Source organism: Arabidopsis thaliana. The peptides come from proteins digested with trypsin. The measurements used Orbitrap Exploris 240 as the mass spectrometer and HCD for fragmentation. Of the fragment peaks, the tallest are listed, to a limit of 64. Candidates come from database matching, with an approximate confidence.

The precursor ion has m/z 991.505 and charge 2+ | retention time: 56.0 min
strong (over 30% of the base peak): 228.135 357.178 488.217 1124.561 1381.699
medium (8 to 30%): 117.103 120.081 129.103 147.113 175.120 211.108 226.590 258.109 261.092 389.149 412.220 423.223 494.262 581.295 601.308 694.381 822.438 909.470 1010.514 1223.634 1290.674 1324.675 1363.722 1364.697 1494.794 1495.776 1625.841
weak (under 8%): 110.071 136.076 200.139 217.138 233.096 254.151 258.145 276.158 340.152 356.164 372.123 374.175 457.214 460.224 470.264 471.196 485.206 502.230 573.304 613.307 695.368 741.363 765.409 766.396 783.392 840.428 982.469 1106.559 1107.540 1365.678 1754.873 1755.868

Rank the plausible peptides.
* VQEMIGTVNTSGALSAFEK	99%

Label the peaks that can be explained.
* 120.081 = F immonium
* 129.103 = y1-H2O
* 147.113 = y1
* 200.139 = a2
* 211.108 = b2-NH3
* 228.135 = b2
* 233.096 = int EM-CO
* 258.109 = int QE
* 258.145 = y2-H2O
* 261.092 = int EM
* 276.158 = y2
* 340.152 = b3-NH3
* 356.164 = int EMI-H2O
* 357.178 = b3
* 374.175 = int EMI
* 389.149 = int QEM
* 423.223 = y3
* 460.224 = a4
* 471.196 = b4-NH3
* 488.217 = b4
* 494.262 = y4
* 573.304 = a5
* 581.295 = y5
* 601.308 = b5
* 694.381 = y6
* 741.363 = b7-H2O
* 765.409 = y7
* 822.438 = y8
* 840.428 = b8-H2O
* 909.470 = y9
* 1010.514 = y10
* 1106.559 = y11-H2O
* 1107.540 = y11-NH3
* 1124.561 = y11
* 1223.634 = y12
* 1324.675 = y13
* 1381.699 = y14
* 1494.794 = y15
* 1625.841 = y16
* 1754.873 = y17
* 1755.868 = y17 M+1

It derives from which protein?
Membrane-associated protein VIPP1, chloroplastic (VIPP1, O80796), residues 223 to 241; the same sequence is also encoded elsewhere (other genes: 4).

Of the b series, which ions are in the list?
b2, b3, b4 and b5.

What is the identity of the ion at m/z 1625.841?
The annotation at m/z 1625.841 is y16, which stands for the last 16 residues (MIGTVNTSGALSAFEK), charge 1+.